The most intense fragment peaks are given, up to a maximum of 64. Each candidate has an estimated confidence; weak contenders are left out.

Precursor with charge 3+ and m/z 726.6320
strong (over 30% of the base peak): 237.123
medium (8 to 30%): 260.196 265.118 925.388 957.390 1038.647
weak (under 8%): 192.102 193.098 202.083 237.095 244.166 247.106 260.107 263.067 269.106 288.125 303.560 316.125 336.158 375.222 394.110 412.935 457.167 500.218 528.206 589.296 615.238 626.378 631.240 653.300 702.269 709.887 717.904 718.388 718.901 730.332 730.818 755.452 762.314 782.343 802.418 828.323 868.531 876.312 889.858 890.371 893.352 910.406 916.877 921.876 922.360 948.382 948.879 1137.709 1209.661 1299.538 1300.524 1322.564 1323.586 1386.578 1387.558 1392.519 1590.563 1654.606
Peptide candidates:
* TYAGMMHSSC[+71.0371]QQEMM[+15.9949]DIK (0.50)
* TYAGMMHSSC[+71.0371]QQEM[+15.9949]MDIK (0.45)
Positional isomers that this scan does not fully resolve.
Ion assignments (first sequence): 237.123: a2; 247.106: b2-H2O; 260.107: internal AGM; 260.196: y2; 263.067: internal M[+15.9949]D; 265.118: b2; 269.106: internal MH; 336.158: b3; 375.222: y3; 394.110: internal MM[+15.9949]D; 457.167: internal GMMH; 653.300: y5; 762.314: y12++; 782.343: y6; 893.352: y14++; 910.406: y7; 921.876: y15++; 925.388: y16-CH4SO++; 948.382: b9-H2O; 948.879: y16-NH3++; 957.390: y16++; 1299.538: y10; 1322.564: y11-CH4SO; 1386.578: y11
Probably mixed in: NSNVGLIQLNRPK (2+, m/z 726.92): 202.083: b2; 244.166: y2; 316.125: b3; 755.452: y6; 868.531: y7; 1038.647: y9; 1137.709: y10

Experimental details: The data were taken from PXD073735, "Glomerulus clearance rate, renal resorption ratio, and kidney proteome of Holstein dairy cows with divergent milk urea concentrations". Species: Bos taurus. Sample conditions: strain: German Holstein; material: kidney cortex and medulla; medium: total mixed ration, 15% crude protein. Protein digestion was performed with trypsin. Instrument of acquisition: Q Exactive HF.